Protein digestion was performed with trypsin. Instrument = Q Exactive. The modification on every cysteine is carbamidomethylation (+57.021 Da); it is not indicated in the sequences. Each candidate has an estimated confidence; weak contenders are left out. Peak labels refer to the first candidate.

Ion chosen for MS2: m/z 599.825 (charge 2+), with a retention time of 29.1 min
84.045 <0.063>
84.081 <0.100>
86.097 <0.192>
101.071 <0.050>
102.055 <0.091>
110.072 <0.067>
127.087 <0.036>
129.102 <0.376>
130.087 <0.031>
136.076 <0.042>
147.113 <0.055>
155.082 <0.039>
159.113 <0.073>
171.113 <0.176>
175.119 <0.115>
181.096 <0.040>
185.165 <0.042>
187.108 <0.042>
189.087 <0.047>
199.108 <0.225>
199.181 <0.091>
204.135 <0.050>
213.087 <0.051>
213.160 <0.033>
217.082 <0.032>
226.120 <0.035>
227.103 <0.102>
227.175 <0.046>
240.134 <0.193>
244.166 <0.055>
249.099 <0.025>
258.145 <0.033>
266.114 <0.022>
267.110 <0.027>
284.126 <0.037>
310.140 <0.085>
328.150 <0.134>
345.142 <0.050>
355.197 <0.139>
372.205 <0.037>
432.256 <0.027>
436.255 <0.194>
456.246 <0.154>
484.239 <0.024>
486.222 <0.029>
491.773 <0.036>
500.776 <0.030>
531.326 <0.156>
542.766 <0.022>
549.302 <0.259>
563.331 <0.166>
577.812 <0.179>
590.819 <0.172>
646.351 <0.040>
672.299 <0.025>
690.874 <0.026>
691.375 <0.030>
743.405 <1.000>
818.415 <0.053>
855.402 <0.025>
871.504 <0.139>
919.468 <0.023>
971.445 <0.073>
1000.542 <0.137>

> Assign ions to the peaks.
y1 175.119; y4 432.256; y5 531.326; y6 646.351; y7 743.405; y7 2+ 372.205; y8 871.504; y8 2+ 436.255; y9 1000.542; y9 2+ 500.776; y10 2+ 549.302; b2 199.108; b3 328.150; b4 456.246; y9-H2O 2+ 491.773; b2-H2O 181.096; b3-H2O 310.140; a2 171.113; prec-H2O 2+ 590.819; int. VS-CO 159.113; int. VS 187.108; int. PD 213.087; int. PE 227.103; int. EK-H2O 240.134; int. EK 258.145; int. PEK 355.197; Imm-E-H2O 84.045; Imm-K-NH3 84.081; Imm-L/I 86.097; Imm-E 102.055

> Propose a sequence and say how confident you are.
TPEKPDVSGLR
Match confidence: secure, 99%

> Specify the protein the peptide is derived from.
Transporter substrate-binding domain-containing protein (F7D13_14805, A0ABX6ELF6, Methylocystis rosea), residues 62 to 72; number of other genes with the same peptide: 1.